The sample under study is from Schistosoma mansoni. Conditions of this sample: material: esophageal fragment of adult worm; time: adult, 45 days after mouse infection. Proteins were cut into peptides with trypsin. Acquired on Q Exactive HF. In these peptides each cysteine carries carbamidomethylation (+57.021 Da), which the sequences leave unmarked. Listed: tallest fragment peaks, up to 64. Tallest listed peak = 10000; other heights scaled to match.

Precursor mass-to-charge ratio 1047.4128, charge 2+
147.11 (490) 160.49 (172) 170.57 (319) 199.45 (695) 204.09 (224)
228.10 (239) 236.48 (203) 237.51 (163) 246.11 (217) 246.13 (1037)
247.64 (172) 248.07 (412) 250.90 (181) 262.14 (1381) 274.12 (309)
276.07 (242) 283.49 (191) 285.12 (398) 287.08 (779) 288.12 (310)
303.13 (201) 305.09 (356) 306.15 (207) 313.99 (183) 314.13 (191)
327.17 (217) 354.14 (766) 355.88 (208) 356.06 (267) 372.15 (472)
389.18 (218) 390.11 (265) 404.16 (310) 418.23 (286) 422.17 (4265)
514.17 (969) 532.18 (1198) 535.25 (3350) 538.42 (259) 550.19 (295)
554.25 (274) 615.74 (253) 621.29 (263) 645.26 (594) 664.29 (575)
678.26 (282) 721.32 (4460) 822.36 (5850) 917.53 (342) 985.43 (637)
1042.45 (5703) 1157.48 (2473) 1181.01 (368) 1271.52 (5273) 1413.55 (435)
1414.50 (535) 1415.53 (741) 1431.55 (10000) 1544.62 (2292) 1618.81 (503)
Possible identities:
1. SGTGSCICNDGYTGELCDK (prob. 99%)
Formula: C81H128N24O35S3
Mass error: -1.2 ppm
Intensity explained: 85%
Backbone bonds with an ion: 15 of 18
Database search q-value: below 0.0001
Protein: Cysteine-rich with egf-like domains protein (A0A3Q0KQR3)
Residues: 157-175
Measured neutral mass: 2092.811 Da
Peaks accounted for:
147.11 y1
262.14 y2
422.17 y3
535.25 y4
664.29 y5
721.32 y6
822.36 y7
985.43 y8
1042.45 y9
1157.48 y10
1271.52 y11
1431.55 y12
1544.62 y13
246.11 b3
303.13 b4
550.19 b6
404.16 y3-H2O
1413.55 y12-H2O
228.10 b3-H2O
285.12 b4-H2O
372.15 b5-H2O
532.18 b6-H2O
645.26 b7-H2O
246.13 internal-CI-CO
248.07 internal-SC
274.12 internal-CI
276.07 internal-CD
287.08 internal-GSC-H2O
288.12 internal-TGE
305.09 internal-GSC
390.11 internal-CND